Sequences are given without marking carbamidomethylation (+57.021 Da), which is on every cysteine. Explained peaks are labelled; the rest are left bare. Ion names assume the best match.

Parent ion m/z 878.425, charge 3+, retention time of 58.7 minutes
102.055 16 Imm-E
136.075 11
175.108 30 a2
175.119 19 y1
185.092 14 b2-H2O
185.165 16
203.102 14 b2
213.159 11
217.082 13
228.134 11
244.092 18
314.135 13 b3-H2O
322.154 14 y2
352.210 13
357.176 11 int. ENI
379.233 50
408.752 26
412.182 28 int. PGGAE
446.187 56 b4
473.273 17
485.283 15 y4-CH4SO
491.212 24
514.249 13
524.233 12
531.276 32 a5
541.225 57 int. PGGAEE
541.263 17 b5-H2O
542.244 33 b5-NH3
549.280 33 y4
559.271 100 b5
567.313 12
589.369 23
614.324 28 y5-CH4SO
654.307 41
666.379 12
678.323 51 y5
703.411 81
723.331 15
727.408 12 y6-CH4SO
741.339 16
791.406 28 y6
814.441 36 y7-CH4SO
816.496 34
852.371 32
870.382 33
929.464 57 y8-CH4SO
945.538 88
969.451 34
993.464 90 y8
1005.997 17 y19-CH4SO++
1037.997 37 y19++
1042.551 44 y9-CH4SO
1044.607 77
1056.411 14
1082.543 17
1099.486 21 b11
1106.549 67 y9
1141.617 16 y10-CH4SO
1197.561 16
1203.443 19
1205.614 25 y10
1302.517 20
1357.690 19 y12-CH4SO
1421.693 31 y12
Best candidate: TTENIPGGAEEISEVLDSLENLM[+15.9949]R (confident)
Mods: oxidation on M23
Molecular formula: C109H181N29O44S
Bond coverage: 13 of 23
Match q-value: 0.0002
Protein: Dystrophin (DMD, P11532)
Location: 1291-1314
Taxon: Homo sapiens

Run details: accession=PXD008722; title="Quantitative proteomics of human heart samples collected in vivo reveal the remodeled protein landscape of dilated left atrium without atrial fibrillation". The biological source of the sample is Homo sapiens. Recorded for this sample: material: right atrium biopsy; clinical group: mitral valve regurgitation; fraction: 11. The digest was prepared with trypsin. MS2 spectra: HCD, acquired on Q Exactive.